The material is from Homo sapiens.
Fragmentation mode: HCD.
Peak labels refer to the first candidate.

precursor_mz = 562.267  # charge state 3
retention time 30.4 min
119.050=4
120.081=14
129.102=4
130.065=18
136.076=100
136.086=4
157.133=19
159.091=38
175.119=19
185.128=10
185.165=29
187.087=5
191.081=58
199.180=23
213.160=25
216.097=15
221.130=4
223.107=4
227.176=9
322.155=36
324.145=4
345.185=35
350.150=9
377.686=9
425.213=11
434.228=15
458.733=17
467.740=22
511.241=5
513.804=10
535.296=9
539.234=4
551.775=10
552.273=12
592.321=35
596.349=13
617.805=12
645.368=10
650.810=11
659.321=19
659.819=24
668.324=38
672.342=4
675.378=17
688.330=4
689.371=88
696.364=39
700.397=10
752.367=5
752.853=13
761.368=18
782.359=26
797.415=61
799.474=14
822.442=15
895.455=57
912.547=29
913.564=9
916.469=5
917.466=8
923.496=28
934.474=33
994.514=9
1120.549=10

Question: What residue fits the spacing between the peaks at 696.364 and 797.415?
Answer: That is a gap of 101.051, so it matches threonine (T) (residue mass 101.048).

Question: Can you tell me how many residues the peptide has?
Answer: Length: 13 residues.

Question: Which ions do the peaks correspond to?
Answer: 175.119 = y1 +R | 425.213 = y3 +SY | 696.364 = y6 +GTI | 797.415 = y7 +T | 934.474 = y8 +H | 467.740 = y8^2 | 1120.549 = y9 +W | 617.805 = y10^2 +N | 668.324 = y11^2 +T | 761.368 = y12^2 +W | 350.150 = b2 +YW | 916.469 = y8-H2O | 458.733 = y8-H2O^2 | 551.775 = y9-H2O^2 | 659.321 = y11-H2O^2 | 659.819 = y11-NH3^2 | 752.367 = y12-H2O^2 | 752.853 = y12-NH3^2 | 322.155 = a2 | 216.097 = internal TN | 324.145 = internal WH | 539.234 = internal TNWH | 136.076 = imm(Y) | 159.091 = imm(W) | 552.273 = y9-H2O^2 M+1

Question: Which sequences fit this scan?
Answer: YWTNWHTGTISYR [very high, 99%]

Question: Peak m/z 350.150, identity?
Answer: m/z 350.150 = b2; the first 2 residues (YW), charge 1+.